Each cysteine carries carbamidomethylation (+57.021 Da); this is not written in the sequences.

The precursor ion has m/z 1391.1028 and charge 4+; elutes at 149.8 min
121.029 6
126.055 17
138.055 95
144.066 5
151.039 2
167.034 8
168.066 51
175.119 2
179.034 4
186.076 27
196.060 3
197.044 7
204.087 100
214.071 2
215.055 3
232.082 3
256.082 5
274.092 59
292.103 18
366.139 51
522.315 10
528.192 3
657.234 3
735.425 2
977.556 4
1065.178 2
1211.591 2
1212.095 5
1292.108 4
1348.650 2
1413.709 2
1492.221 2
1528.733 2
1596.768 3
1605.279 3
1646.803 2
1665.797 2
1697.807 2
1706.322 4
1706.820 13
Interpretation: unidentified
Precursor neutral mass: 5560.382 Da

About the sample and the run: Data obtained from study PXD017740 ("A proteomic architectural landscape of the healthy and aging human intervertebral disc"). The material is from Homo sapiens. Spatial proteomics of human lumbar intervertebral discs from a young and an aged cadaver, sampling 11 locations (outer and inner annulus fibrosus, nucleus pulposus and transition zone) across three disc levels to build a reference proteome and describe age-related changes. The sample: material: intervertebral disc; extract: 4M guanidine hydrochloride extract, tryptic peptides; fraction: high pH reversed-phase fraction 2. The enzyme used for digestion was trypsin. Instrument: Orbitrap Fusion Lumos (fragmentation by HCD).